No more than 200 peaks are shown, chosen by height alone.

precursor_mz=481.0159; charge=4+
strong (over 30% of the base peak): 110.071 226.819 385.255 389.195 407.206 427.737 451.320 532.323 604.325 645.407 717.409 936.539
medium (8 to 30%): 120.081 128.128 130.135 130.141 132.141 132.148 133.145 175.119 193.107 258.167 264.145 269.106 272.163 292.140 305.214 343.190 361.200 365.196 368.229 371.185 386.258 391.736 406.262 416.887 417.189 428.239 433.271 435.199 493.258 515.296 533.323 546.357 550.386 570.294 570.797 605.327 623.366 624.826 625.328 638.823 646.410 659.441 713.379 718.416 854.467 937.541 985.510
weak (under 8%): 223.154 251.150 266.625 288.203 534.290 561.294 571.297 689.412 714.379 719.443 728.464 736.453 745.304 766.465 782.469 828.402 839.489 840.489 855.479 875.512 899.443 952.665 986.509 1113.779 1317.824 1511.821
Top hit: (+304.21)-PSDIHMPGHIFPIR - 99%
Modified residues: a TMTpro tag on the N-terminus; Error: -1.0 ppm; Cleavages seen: 11 of 13; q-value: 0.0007; Measured neutral mass: 1920.034 Da; Residues the ladder does not order: P1-D3
Fragment matches:
  110.071 imm H
  120.081 imm F
  128.128 reporter
  130.135 reporter
  130.141 reporter
  132.141 reporter
  132.148 reporter
  133.145 reporter
  175.119 y1
  223.154 IH-CO internal
  251.150 IH internal
  269.106 HM internal
  288.203 y2
  292.140 PGH internal
  305.214 cleaved tag
  368.229 y3-NH3
  385.255 y3
  386.258 y3 13C
  391.736 y6++
  427.737 b5++
  428.239 b5++ 13C
  493.258 b6++
  515.296 y4-NH3
  532.323 y4
  533.323 y4 13C
  534.290 y9++
  561.294 b8-H2O++
  570.294 b8++
  570.797 b8++ 13C
  571.297 b8++ 13C2
  604.325 b3
  605.327 b3 13C
  638.823 b9++
  645.407 y5
  646.410 y5 13C
  689.412 a4
  717.409 b4
  718.416 b4 13C
  782.469 y6
  839.489 y7
  840.489 y7 13C
  854.467 b5
  936.539 y8
  937.541 y8 13C
  985.510 b6
  986.509 b6 13C

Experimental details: The protease here was trypsin. Acquisition was done on Orbitrap Fusion Lumos.